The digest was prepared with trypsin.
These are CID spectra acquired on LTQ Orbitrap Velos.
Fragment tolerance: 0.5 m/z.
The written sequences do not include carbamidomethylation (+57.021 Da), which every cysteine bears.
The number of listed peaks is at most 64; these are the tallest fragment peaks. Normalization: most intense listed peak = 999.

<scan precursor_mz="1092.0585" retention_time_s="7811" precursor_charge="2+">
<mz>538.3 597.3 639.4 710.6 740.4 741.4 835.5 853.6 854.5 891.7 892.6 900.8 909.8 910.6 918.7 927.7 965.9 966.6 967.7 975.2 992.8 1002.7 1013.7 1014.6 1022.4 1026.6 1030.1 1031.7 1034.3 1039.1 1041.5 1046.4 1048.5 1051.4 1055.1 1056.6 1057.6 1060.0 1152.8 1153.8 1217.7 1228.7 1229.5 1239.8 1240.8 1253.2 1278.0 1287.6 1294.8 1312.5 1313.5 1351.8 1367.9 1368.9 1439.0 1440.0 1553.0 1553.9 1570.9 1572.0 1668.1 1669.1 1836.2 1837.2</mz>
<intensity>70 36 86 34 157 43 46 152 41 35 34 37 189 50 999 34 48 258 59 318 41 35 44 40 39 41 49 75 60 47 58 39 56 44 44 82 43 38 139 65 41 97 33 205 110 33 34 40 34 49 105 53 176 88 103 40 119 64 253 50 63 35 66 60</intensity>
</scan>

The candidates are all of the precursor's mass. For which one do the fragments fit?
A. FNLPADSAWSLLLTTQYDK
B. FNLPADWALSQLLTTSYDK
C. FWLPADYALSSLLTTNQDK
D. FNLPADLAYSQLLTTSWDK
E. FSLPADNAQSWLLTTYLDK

E; FSLPADNAQSWLLTTYLDK.

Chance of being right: 99%
Fragment matches: 538.3 -> y4 | 639.4 -> y5 | 740.4 -> y6 | 853.6 -> y7 | 966.6 -> y8 | 1152.8 -> y9 | 1239.8 -> y10 | 1367.9 -> y11 | 1439.0 -> y12 | 1553.0 -> y13 | 1668.1 -> y14 | 1836.2 -> y16 | 918.7 -> y16++ | 975.2 -> y17++ | 1031.7 -> b10 | 1217.7 -> b11 | 909.8 -> y16-H2O++ | 927.7 -> b9-NH3 | 1013.7 -> b10-H2O | 741.4 -> y6 isotope | 854.5 -> y7 isotope | 967.7 -> y8 isotope | 1153.8 -> y9 isotope | 1240.8 -> y10 isotope | 1368.9 -> y11 isotope | 1440.0 -> y12 isotope | 1553.9 -> y13 isotope | 1669.1 -> y14 isotope | 1837.2 -> y16 isotope